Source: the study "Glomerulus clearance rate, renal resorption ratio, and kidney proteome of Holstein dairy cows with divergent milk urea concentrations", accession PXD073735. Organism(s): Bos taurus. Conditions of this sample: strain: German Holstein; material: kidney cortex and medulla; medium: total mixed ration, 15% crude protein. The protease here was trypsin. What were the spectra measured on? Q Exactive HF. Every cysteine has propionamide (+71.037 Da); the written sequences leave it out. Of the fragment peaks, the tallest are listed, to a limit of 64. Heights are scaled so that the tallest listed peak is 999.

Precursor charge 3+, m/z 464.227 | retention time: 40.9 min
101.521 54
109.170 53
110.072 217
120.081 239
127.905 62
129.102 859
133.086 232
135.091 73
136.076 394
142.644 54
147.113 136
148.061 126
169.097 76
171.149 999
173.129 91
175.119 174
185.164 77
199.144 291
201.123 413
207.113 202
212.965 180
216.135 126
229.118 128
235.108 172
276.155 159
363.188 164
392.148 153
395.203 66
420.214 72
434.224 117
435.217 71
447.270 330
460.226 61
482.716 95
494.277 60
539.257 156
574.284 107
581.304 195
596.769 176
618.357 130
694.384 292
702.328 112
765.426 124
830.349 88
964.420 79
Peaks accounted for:
148.061  y1 +E
276.155  y2 +K
363.188  y3 +S
434.224  y4 +A
964.420  y8
482.716  y8(2+)
539.257  y9(2+) +L
596.769  y10(2+) +D
199.144  b2 +VV
574.284  b5 +DLM(+15.99)
171.149  a2
110.072  H immonium
Hits:
1. VVDLM(+15.99)VHM(+15.99)ASKE - firm, 99%
Modified residues: oxidation on M5 and oxidation on M8
Monoisotopic mass: 1389.6632 Da
Share of listed intensity explained: 33%
Bonds covered: 8 of 11
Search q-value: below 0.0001
Source protein: Glyceraldehyde-3-phosphate dehydrogenase (GAPDH, P10096)
Protein positions: 322-333
Organism: Bos taurus
Order not shown by the fragments: V6-M8